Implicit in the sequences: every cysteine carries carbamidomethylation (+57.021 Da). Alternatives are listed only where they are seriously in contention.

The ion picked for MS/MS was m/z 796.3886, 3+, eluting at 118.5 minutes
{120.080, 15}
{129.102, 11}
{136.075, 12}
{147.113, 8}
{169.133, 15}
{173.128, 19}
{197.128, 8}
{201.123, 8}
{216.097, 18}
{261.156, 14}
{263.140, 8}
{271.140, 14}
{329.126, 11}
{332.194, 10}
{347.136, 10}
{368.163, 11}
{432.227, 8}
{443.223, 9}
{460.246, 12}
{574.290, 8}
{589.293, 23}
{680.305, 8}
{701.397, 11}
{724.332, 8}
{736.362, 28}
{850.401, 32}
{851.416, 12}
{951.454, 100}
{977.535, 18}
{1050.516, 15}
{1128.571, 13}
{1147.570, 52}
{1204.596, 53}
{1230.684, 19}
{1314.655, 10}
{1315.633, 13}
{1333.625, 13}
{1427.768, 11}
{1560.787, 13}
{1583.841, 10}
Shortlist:
* AGSMIGYFLNEGPVTNFEQANK | 90%
Calculated mass: 2386.1263 Da
Explained intensity: 81%
Backbone bonds with an ion: 17 of 21
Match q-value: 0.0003
Observed mass: 2386.144 Da
Annotation: {"147.11": "y1 +K", "261.16": "y2 +N", "332.19": "y3 +A", "460.25": "y4 +Q", "589.29": "y5 +E", "736.36": "y6 +F", "850.40": "y7 +N", "951.45": "y8 +T", "1050.52": "y9 +V", "1147.57": "y10 +P", "574.29": "y10^2+", "1204.60": "y11 +G", "1333.63": "y12 +E", "724.33": "y13^2+ +N", "1560.79": "y14 +L", "216.10": "b3 +AGS", "347.14": "b4 +M", "680.31": "b7 +IGY", "129.10": "y1-H2O", "443.22": "y4-NH3", "1315.63": "y12-H2O", "329.13": "b4-H2O", "169.13": "int. PV-CO", "173.13": "int. VT-CO", "197.13": "int. PV", "201.12": "int. VT", "368.16": "int. GYF", "120.08": "imm(F)", "136.08": "imm(Y)"}

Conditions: The sample comes from Staphylococcus aureus. The study asks how Staphylococcus aureus maintains population fitness in stationary phase after growth with excess glucose, proposing that acetate-induced protein damage triggers ClpXP-dependent cell death by degrading antioxidant capacity. Proteomes of a clpP mutant and wild type were compared in stationary phase, with three biological replicates per group. The protease here was trypsin. The instrument used was Orbitrap Fusion Lumos.